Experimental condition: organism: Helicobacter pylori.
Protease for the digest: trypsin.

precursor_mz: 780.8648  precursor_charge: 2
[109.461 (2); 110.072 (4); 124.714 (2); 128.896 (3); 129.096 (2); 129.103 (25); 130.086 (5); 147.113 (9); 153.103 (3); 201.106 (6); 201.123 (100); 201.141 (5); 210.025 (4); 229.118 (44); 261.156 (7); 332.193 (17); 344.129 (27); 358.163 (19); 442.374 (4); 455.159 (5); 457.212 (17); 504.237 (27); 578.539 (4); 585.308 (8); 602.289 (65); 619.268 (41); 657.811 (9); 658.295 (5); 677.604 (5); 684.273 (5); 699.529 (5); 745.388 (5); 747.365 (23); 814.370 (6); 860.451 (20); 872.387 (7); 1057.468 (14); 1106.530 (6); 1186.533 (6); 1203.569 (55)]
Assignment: DLEPMDLKN(+0.98)GDANK, probability 0.98
Mods: deamidation on N9; Monoisotopic mass: 1559.7137 Da; Precursor mass error: +0.8 ppm; Backbone bonds with an ion: 10 of 13; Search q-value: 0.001; Residues whose order the peaks leave open: D1-L2, M5-D6, G10-D11
Assignments: 129.10 -> y1-18, 130.09 -> y1-17, 147.11 -> y1, 201.12 -> a2, 229.12 -> b2, 261.16 -> y2, 332.19 -> y3, 344.13 -> int PMD, 358.16 -> b3, 457.21 -> int PMDL, 504.24 -> y5, 585.31 -> int PMDLK, 602.29 -> y11(2+), 619.27 -> y6, 657.81 -> y12-18(2+), 658.30 -> y12-17(2+), 747.37 -> y7, 814.37 -> b7, 860.45 -> y8, 1106.53 -> y10, 1186.53 -> y11-17, 1203.57 -> y11